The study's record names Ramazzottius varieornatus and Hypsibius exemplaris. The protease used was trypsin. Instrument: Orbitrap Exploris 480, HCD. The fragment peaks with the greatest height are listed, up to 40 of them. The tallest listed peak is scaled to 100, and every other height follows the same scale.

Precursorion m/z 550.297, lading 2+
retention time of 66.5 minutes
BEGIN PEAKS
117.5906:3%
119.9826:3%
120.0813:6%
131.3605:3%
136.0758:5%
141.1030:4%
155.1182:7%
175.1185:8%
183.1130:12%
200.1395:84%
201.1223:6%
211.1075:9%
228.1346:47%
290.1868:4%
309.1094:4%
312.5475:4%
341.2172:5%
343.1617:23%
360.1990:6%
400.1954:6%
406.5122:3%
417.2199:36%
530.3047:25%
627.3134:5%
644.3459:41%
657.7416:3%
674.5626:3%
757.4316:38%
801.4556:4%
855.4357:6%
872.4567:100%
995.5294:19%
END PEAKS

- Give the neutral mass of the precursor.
  The value is 1098.579 Da, the product of (m/z − 1.00728) and 2.

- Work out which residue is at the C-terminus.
  R, arginine.

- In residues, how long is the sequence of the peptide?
  Number of residues: 11.

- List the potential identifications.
  NLDLNLGGGAR - 99%

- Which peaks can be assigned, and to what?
  175.1185 y1, 360.1990 y4, 417.2199 y5, 530.3047 y6, 644.3459 y7, 757.4316 y8, 872.4567 y9, 228.1346 b2, 343.1617 b3, 400.1954 y5-NH3, 855.4357 y9-NH3, 211.1075 b2-NH3, 200.1395 a2, 341.2172 int LNL

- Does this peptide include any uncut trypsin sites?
  No missed cleavages.

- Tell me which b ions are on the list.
  b2 and b3.

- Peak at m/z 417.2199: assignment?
  m/z 417.2199: y5, the last 5 residues (GGGAR), charge 1+.

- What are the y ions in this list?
  y1, y4, y5, y6, y7, y8 and y9.